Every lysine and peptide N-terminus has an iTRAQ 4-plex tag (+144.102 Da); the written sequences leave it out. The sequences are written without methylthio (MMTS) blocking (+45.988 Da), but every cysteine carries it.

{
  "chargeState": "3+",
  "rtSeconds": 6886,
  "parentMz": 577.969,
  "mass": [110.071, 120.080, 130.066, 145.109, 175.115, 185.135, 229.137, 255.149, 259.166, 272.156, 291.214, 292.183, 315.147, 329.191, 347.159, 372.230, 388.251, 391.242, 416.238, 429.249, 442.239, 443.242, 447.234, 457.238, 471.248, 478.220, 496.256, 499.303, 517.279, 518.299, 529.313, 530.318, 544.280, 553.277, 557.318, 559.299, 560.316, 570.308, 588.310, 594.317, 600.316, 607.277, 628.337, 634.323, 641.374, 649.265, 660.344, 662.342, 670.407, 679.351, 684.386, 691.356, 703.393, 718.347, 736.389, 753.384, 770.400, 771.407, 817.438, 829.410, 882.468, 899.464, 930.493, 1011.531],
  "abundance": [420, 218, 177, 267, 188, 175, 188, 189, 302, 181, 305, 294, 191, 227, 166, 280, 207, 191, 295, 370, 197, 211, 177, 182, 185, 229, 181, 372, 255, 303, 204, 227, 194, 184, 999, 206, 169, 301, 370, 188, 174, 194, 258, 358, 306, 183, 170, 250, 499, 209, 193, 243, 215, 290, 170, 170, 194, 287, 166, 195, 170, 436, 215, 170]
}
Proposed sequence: NIGQLVESLQSM(+15.99)PR
Reliability: 85%
PTMs: oxidation on M12
Formula: C70[13C]3H126N21[15N]O24S
Explained intensity: 21%
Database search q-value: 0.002
From protein: Cytochrome-c3 hydrogenase (DN052_04135, A0A2W1K5N5)
Protein positions: 96-109
Protein's organism: Acidithiobacillus ferrooxidans
Precursor neutral mass: 1730.885 Da
Residues whose order the peaks leave open: N1-I2, V6-P13
Fragment annotation: 145.109 (cleaved tag), 175.115 (y1), 255.149 (y2-NH3), 372.230 (b2), 429.249 (b3), 442.239 (y4-CH4SO), 557.318 (b4), 588.310 (y10++), 670.407 (b5)

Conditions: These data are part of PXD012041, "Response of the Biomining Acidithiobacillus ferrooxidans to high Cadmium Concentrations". Sample from Acidithiobacillus ferrooxidans ATCC 53993. The sample: strain: ATCC 53993; material: cells; itraq mix: control (114), adapted to 100 mM CdSO4 (115), 60 min shock in 75 mM CdSO4 (116). Digestion was done with trypsin. The mass spectrometer used for acquisition was TripleTOF 5600.